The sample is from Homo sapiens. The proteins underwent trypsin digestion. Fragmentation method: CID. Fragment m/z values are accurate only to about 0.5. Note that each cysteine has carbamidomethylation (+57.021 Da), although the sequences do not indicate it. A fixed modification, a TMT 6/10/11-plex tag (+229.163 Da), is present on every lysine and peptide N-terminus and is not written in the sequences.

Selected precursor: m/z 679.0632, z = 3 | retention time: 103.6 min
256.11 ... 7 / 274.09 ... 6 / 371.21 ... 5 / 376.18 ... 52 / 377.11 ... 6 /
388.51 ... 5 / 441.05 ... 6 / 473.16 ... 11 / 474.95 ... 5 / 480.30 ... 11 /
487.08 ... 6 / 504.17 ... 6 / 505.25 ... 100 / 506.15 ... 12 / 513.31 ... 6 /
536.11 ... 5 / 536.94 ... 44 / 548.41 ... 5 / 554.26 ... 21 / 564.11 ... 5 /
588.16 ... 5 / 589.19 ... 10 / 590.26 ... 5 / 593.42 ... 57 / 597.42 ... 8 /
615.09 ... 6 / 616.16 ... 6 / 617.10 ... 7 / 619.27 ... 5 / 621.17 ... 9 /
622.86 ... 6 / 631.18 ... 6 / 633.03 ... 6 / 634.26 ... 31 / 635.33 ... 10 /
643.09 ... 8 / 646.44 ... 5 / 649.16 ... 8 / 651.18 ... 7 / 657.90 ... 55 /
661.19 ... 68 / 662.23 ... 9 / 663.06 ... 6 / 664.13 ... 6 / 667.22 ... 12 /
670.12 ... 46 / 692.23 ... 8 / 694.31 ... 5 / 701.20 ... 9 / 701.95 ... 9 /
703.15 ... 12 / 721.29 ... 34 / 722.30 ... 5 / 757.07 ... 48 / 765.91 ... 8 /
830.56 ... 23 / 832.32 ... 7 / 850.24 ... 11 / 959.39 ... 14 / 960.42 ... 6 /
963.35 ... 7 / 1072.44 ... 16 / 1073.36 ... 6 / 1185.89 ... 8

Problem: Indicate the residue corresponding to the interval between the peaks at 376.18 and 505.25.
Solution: The gap is 129.07, which matches glutamate (E), residue mass 129.04.

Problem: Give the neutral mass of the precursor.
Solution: 2034.168 Da, obtained as 3 × (m/z − 1.00728).

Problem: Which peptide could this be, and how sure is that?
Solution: FLVLQEILESEEK (0.99)

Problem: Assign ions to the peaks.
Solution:
m/z 376.18: y1
m/z 473.16: y6-H2O++ or b2-NH3
m/z 480.30: b6++
m/z 505.25: y2
m/z 506.15: y2 M+1
m/z 536.94: b7++
m/z 589.19: b3
m/z 590.26: b3 M+1
m/z 593.42: b8++
m/z 634.26: y3
m/z 635.33: y3 M+1
m/z 657.90: b9++
m/z 667.22: y9++
m/z 701.20: b10++
m/z 703.15: y4-H2O
m/z 721.29: y4
m/z 722.30: y4 M+1
m/z 757.07: b11-H2O++
m/z 765.91: b11++
m/z 830.56: b12++ or b5
m/z 832.32: y5-H2O
m/z 850.24: y5
m/z 959.39: b6
m/z 960.42: b6 M+1
m/z 963.35: y6
m/z 1072.44: b7
m/z 1073.36: b7 M+1